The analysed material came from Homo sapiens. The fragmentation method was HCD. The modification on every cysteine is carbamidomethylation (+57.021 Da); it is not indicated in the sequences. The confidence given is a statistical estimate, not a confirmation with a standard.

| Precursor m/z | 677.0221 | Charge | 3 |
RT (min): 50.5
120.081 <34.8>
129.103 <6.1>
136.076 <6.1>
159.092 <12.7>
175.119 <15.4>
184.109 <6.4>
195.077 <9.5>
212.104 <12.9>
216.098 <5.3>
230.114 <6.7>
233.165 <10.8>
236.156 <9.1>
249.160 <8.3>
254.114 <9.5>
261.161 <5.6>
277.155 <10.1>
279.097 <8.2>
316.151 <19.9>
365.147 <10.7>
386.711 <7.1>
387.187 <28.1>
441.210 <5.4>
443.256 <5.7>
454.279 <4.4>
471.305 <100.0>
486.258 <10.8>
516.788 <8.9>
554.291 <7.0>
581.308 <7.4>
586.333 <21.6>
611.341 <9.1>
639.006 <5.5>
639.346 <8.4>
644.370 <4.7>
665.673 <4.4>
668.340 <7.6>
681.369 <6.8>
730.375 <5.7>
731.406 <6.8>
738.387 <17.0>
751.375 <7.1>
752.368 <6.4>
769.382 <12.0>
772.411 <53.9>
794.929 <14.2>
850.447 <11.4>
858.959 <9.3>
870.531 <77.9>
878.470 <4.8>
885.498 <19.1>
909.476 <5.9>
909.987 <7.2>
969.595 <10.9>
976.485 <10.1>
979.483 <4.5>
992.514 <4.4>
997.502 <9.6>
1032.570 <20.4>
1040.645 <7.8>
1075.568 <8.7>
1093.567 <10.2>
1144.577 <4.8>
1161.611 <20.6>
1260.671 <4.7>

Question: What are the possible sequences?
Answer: NPTQLNTVEFLWDPAKR
P(correct): 0.98

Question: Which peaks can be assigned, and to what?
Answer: 471.305 (y4); 772.411 (y6); 120.081 (imm(F)); 586.333 (y5); 1161.611 (y9); 1032.570 (y8); 885.498 (y7); 738.387 (y12²⁺); 175.119 (y1); 794.929 (y13²⁺); 212.104 (b2); 159.092 (imm(W)); 769.382 (b7); 850.447 (b8-H2O); 233.165 (internal FL-CO); 997.502 (b9); 195.077 (b2-NH3); 858.959 (y14²⁺); 236.156 (y4²⁺); 516.788 (y8²⁺); 639.346 (y16³⁺+i); 668.340 (b6); 581.308 (y9²⁺); 386.711 (y6²⁺); 751.375 (b7-H2O); 554.291 (b5); 681.369 (y11²⁺); 230.114 (internal TQ); 752.368 (b7-NH3); 184.109 (a2); 909.476 (y15²⁺); 443.256 (y7²⁺); 261.161 (internal FL); 639.006 (y16³⁺); 441.210 (b4); 216.098 (internal NT); 1144.577 (b10); 1260.671 (y10); 979.483 (b9-H2O); 454.279 (y4-NH3)